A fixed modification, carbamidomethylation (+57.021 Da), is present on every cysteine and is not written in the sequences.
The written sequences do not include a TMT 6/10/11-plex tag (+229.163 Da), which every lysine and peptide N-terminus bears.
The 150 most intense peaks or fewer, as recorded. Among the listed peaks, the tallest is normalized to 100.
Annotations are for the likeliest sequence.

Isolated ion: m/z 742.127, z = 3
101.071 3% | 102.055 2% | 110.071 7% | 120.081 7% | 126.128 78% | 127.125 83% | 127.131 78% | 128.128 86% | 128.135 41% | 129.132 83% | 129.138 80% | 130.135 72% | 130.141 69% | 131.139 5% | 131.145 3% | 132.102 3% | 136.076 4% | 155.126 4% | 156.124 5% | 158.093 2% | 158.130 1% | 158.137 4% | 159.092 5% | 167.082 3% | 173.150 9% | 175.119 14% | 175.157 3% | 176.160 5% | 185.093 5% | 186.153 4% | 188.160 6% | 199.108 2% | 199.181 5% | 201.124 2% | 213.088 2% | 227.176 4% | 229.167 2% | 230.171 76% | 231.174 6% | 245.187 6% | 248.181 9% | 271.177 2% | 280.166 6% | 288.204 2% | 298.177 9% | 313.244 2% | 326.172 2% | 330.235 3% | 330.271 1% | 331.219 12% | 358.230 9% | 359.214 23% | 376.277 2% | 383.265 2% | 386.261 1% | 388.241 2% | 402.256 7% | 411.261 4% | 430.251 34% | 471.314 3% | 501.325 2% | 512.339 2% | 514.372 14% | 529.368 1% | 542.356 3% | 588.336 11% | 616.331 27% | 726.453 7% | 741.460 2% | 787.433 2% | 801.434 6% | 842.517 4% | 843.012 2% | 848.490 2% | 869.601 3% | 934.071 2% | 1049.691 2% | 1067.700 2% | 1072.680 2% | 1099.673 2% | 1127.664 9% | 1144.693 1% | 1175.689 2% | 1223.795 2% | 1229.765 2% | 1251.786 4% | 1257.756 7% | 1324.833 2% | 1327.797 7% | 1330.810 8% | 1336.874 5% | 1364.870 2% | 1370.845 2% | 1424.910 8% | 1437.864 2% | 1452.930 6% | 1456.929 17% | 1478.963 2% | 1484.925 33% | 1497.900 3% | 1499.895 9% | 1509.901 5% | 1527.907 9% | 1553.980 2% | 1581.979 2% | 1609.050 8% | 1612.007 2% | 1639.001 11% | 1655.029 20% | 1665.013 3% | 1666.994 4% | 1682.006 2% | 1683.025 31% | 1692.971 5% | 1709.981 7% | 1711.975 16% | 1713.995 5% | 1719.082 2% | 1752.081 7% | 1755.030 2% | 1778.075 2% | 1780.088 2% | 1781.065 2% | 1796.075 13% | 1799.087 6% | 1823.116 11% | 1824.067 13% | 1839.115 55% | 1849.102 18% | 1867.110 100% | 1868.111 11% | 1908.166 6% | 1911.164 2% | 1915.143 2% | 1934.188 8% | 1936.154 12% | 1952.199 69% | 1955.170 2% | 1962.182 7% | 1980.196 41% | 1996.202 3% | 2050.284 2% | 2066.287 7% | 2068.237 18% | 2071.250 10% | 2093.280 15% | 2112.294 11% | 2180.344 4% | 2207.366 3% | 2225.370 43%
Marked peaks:
E immonium 102.06
tag reporter 126.13
tag reporter 127.13
tag reporter 127.13
tag reporter 128.13
tag reporter 128.14
tag reporter 129.13
tag reporter 129.14
tag reporter 130.14
tag reporter 130.14
tag reporter 131.14
tag reporter 131.15
y1 132.10
W immonium 159.09
y2-18 227.18
cleaved tag 230.17
cleaved tag 13C 231.17
y2 245.19
internal PSL-18 280.17
internal PSL 298.18
a1 331.22
b1 359.21
a2 402.26
internal PSLL 411.26
b2 430.25
internal PGK 512.34
y5 542.36
a3 588.34
b3 616.33
internal PGKK 869.60
internal PGKKPT 1067.70
a6 1099.67
b6 1127.66
a7 1456.93
b7 1484.93
a8 1553.98
b8 1581.98
y11 1609.05
a9 1655.03
b9-18 1665.01
b9 1683.03
a10 1752.08
b10 1780.09
a11 1839.12
b11-18 1849.10
b11 1867.11
b11 13C 1868.11
a12 1952.20
b12-18 1962.18
b12 1980.20
b13 2093.28
Putative peptide: EAWPGKKPTPSLLI
P(correct): 99%
Lower-ranked matches: n/a
PTMs: only the fixed ones; Molecular formula: C97[13C]12H177N20[15N]3O25; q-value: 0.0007; Protein's organism: Homo sapiens; Measured neutral mass: 2223.359 Da; Order not shown by the fragments: P4-K6

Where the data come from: The sample material stems from Homo sapiens. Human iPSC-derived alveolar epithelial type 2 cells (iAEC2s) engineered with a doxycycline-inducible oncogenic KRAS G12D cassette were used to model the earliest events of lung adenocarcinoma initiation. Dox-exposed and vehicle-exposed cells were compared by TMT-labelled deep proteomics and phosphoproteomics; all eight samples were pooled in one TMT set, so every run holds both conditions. Sample conditions: strain: iPSC line with NKX2-1 GFP and SFTPC tdTomato reporters; material: iPSC-derived alveolar epithelial type 2 cells; genotype: doxycycline-inducible KRAS G12D in AAVS1; extract: whole proteome; tmt mix: doxycycline vs vehicle. The protein sample was treated with trypsin for digestion. Instrument of acquisition: Q Exactive HF-X. Peaks come from MaxQuant's processed lists, in which most multiply charged fragments are given as 1+.